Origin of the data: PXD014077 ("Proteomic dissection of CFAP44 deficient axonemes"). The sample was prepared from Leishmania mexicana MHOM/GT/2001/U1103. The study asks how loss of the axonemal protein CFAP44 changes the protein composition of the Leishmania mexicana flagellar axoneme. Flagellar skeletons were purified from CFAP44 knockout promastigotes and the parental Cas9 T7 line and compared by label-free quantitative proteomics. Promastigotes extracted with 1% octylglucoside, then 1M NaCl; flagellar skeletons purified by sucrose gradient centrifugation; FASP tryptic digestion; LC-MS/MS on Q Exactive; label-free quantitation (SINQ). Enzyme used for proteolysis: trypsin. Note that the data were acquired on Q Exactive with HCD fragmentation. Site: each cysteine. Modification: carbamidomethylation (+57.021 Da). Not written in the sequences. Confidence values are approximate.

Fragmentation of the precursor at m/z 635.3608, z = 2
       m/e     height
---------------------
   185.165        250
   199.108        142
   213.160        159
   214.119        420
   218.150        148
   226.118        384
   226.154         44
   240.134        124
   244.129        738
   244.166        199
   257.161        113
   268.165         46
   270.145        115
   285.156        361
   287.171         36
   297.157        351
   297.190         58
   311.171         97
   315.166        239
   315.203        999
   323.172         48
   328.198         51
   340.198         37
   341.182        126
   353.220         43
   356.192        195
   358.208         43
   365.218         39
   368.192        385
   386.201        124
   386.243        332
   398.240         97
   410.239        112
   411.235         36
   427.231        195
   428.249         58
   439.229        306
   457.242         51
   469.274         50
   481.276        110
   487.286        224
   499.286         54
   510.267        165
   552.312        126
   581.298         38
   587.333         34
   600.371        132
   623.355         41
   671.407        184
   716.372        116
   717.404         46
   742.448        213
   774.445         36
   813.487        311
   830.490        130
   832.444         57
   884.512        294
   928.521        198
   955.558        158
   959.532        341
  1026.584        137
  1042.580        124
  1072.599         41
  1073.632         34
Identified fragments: 218.150 [y2], 315.203 [y3], 386.243 [y4], 487.286 [y5], 600.371 [y6], 671.407 [y7], 742.448 [y8], 813.487 [y9], 884.512 [y10], 955.558 [y11], 1026.584 [y12], 244.129 [b3], 315.166 [b4], 386.201 [b5], 457.242 [b6], 297.190 [y3-H2O], 469.274 [y5-H2O], 398.240 [y9-H2O++], 226.118 [b3-H2O], 297.157 [b4-H2O], 368.192 [b5-H2O], 439.229 [b6-H2O], 510.267 [b7-H2O], 581.298 [b8-H2O], 287.171 [a4], 358.208 [a5], 214.119 [AAA internal], 240.134 [APA internal], 270.145 [TAP internal], 285.156 [AAAA internal], 341.182 [TAPA internal]
First choice: TAAAAAAAALTAPAK (prob. 0.99)
Modifications: none; Calculated mass: 1268.7089 Da; Mass error: -1.4 ppm; Matched intensity: 69%; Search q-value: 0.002; Measured neutral mass: 1268.707 Da